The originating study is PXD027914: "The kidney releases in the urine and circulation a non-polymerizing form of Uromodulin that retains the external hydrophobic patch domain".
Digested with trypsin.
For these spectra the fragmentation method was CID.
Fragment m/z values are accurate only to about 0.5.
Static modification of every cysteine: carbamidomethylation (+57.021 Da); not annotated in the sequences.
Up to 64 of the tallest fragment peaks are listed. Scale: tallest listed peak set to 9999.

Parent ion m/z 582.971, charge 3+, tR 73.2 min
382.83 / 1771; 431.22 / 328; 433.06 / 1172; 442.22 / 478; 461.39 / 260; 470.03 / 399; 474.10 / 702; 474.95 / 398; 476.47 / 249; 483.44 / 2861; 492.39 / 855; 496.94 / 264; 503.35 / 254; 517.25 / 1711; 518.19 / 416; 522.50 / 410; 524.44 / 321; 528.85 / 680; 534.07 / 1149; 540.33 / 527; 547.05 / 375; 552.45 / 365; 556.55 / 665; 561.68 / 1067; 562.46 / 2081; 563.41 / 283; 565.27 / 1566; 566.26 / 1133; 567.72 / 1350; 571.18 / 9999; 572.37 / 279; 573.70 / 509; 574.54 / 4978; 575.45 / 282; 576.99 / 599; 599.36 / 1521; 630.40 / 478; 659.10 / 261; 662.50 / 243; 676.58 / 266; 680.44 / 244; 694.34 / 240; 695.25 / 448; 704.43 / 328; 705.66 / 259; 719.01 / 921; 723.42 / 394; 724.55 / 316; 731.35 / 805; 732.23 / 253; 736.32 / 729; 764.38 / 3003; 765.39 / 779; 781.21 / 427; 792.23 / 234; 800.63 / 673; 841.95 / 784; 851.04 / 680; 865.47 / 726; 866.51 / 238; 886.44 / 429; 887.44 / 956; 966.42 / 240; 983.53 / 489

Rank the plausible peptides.
KYFLQTTTPLDYEK
Chance of being right: 0.99
Could also be: -

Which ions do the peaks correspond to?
{"y(6)": 764.38, "y(6)++": 382.83, "b(4)": 552.45, "b(5)": 680.44, "b(8)": 983.53, "b(8)++": 492.39, "y(7)++ or b(7)-H2O++": 433.06, "y(6) isotope": 765.39}

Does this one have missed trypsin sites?
Missed after K1; count 1.